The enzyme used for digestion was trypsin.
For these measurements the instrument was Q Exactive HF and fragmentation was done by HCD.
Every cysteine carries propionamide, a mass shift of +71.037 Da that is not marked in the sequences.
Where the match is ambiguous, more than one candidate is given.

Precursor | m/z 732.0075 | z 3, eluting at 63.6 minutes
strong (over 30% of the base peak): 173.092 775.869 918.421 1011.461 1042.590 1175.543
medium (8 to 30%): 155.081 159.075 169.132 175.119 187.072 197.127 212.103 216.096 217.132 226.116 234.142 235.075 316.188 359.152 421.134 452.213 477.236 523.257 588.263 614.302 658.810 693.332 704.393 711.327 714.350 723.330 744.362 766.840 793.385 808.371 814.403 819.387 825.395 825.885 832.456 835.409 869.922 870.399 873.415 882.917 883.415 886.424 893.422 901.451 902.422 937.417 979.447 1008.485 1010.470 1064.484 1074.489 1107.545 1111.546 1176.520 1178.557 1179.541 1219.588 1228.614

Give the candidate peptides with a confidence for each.
ATGEADVEFVTHEDAVAAM(+15.99)SK
Estimated confidence: 99%

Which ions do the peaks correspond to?
155.081 = b2-H2O; 173.092 = b2; 212.103 = b3-H2O; 234.142 = y2; 359.152 = b4; 452.213 = y4; 523.257 = y5; 588.263 = y11^2; 711.327 = y13^2; 775.869 = y14^2; 808.371 = y8; 825.395 = y15^2; 882.917 = y16^2; 883.415 = y16^2 isotope; 886.424 = y17-CH4SO^2; 918.421 = y17^2; 937.417 = y9; 1011.461 = y19^2; 1074.489 = y10; 1175.543 = y11